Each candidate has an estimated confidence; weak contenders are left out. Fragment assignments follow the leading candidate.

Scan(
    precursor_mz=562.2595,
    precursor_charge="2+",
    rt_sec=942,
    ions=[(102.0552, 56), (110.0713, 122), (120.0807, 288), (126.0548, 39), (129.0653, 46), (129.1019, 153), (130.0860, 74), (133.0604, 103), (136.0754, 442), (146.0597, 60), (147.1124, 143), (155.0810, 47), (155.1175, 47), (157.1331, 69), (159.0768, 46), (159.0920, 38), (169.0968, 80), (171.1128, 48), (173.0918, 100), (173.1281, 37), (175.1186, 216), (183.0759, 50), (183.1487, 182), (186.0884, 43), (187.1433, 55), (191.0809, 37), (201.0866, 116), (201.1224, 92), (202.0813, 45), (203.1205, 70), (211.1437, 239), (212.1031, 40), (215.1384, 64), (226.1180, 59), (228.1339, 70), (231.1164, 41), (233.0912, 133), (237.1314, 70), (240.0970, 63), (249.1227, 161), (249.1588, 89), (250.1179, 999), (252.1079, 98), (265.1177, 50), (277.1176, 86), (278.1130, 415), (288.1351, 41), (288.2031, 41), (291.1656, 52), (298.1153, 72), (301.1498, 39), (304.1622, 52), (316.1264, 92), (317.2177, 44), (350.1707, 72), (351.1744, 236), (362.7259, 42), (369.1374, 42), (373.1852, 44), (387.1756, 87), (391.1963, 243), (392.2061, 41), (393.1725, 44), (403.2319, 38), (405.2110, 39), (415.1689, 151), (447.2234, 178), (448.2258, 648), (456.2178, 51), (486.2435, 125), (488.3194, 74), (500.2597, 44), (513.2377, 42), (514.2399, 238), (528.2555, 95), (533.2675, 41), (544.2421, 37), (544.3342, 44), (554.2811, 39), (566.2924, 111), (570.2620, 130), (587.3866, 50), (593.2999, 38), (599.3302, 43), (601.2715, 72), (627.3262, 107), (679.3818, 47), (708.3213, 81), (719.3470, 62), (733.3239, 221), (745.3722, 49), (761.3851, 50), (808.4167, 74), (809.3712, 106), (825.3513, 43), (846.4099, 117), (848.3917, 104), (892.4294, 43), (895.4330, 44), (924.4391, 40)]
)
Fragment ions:
250.1179	a2
136.0754	immonium Y
278.1130	b2
391.1963	b3
351.1744	GGHV internal
733.3239	y7
415.1689	YGGH internal
570.2620	y6
110.0713	immonium H
846.4099	y8
133.0604	y1
252.1079	GGH internal
277.1176	y6-NH3^2
456.2178	y4
202.0813	y2-H2O
373.1852	b3-H2O
513.2377	y5
301.1498	y3-H2O
Likeliest peptide: NYIYGGHVSN
ID confidence: confident
Calculated monoisotopic mass: 1122.5094 Da
Matched intensity: 34%
Bonds covered: 6 of 9
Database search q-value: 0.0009
Precursor neutral mass: 1122.504 Da
Peptide ends: one end was not made by the enzyme
Residues whose order the peaks leave open: N1-Y2, H7-S9

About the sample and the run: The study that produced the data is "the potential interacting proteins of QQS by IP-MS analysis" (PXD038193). Material from Arabidopsis thaliana was analysed. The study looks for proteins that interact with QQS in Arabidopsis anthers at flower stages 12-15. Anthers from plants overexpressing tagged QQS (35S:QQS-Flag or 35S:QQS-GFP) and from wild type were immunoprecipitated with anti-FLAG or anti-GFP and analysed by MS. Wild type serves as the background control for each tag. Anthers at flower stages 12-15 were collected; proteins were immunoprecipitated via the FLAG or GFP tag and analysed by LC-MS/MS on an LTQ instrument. Experimental condition: material: anthers; time: flower stage 12-15; genotype: QQS overexpression (35S:QQS-GFP); extract: anti-GFP immunoprecipitation. The digest was prepared with trypsin. The spectra come from LTQ, and fragmentation was by HCD.